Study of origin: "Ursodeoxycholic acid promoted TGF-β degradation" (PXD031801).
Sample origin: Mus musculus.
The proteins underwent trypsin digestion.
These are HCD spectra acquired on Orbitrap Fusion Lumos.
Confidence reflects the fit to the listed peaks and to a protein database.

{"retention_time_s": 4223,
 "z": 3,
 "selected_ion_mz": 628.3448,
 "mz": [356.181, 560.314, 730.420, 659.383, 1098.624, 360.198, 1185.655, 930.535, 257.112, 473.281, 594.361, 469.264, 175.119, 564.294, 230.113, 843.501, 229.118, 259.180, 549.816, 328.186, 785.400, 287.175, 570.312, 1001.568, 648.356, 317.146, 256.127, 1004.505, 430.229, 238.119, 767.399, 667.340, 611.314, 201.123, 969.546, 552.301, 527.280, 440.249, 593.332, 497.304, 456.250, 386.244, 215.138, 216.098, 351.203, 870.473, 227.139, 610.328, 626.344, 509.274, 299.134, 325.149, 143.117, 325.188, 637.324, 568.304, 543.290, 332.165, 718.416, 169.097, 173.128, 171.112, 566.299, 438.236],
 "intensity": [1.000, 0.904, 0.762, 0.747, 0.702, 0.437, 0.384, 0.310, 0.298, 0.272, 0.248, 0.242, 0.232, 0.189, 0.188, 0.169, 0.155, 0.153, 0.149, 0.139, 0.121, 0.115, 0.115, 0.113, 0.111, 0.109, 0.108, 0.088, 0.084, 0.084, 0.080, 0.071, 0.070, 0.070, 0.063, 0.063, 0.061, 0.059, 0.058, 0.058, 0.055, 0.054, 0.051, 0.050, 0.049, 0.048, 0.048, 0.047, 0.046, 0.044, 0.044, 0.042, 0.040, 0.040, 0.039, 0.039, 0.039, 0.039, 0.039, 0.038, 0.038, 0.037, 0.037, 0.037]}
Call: (fo)-DIVLTQSPASLAVSLGQR, probability 0.80
Neutral mass: 1882.013 Da
Annotated peaks: 143.117 [AV-CO internal]; 169.097 [PA internal]; 171.112 [AV internal]; 173.128 [SL-CO internal]; 175.119 [y1]; 201.123 [SL internal]; 215.138 [LT internal]; 216.098 [QS internal]; 229.118 [a2]; 230.113 [TQ internal]; 238.119 [SPA-H2O internal]; 256.127 [SPA internal]; 257.112 [b2]; 299.134 [TQS-H2O internal]; 317.146 [TQS internal]; 328.186 [a3]; 356.181 [b3]; 360.198 [y3]; 430.229 [LTQS internal]; 440.249 [PASLA internal]; 469.264 [b4]; 473.281 [y4]; 543.290 [y5-NH3]; 549.816 [y11^2]; 552.301 [b5-H2O]; 560.314 [y5]; 570.312 [b5]; 593.332 [y12^2]; 648.356 [y13-H2O^2]; 659.383 [y6]; 730.420 [y7]; 767.399 [b7-H2O]; 785.400 [b7]; 843.501 [y8]; 930.535 [y9]; 1001.568 [y10]; 1098.624 [y11]; 1185.655 [y12]